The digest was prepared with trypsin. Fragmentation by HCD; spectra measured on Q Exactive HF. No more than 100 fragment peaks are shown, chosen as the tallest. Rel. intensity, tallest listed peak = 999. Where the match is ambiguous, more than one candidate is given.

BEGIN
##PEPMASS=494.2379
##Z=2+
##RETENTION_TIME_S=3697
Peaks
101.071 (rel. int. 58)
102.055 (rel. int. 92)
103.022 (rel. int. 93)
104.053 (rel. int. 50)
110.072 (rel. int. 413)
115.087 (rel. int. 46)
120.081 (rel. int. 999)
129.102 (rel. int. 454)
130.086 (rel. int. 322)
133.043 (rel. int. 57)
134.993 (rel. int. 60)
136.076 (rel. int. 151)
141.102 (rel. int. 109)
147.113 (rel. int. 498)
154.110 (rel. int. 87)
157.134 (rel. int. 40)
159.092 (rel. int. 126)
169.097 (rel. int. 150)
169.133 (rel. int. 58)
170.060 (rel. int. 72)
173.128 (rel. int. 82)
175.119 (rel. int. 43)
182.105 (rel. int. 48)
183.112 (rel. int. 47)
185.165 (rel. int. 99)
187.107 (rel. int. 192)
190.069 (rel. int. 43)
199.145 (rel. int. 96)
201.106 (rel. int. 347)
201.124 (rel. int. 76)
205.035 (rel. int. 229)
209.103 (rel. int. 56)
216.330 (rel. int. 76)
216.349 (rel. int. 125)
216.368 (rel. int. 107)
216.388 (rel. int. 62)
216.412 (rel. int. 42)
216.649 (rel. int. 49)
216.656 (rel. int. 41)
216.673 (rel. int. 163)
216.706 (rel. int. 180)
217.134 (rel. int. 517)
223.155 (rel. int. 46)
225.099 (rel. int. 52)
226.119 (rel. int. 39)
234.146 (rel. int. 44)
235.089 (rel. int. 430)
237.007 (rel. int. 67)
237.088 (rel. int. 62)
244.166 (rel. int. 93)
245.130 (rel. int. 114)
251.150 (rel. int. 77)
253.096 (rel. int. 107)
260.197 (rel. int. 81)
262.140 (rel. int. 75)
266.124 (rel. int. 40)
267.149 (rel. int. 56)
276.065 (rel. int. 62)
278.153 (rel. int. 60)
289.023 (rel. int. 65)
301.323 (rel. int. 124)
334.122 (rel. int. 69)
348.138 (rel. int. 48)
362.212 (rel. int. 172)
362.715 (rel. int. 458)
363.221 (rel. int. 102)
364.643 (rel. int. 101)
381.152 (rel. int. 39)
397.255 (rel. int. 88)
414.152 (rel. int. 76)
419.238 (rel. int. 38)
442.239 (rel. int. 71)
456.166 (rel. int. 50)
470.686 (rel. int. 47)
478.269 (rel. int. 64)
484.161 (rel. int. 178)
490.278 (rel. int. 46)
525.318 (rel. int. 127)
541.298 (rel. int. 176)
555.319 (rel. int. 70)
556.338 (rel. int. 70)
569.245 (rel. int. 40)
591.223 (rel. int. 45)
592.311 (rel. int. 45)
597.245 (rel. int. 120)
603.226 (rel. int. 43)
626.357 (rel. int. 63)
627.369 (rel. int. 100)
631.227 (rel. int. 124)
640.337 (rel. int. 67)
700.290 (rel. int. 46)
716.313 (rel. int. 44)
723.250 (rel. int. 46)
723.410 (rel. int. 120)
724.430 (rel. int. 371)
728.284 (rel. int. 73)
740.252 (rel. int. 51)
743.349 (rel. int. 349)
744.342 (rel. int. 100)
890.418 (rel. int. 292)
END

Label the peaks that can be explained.
y1 +K	147.11
y2 +I	260.20
y3 +H	397.26
y5 +GA	525.32
y6 +D	640.34
y7 +C	743.35
y8 +F	890.42
b2 +PF	245.13
b3 +C	348.14
b6 +DGA	591.22
b7 +H	728.28
b7²⁺	364.64
y1-H2O	129.10
y1-NH3	130.09
a2	217.13
a7	700.29
int(GAH)	266.12
int(CDG)	276.07
int(DGAH)	381.15
imm. H	110.07
imm. F	120.08

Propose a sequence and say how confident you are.
- PFCDGAHIK 99%

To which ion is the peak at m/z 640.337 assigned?
Ion: y6. m/z: 640.337. Corresponds to the last 6 residues (DGAHIK), charge 1+.

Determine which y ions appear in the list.
y1, y2, y3, y5, y6, y7 and y8.

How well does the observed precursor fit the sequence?
Error in ppm: -3.2 (calculated m/z 494.2395).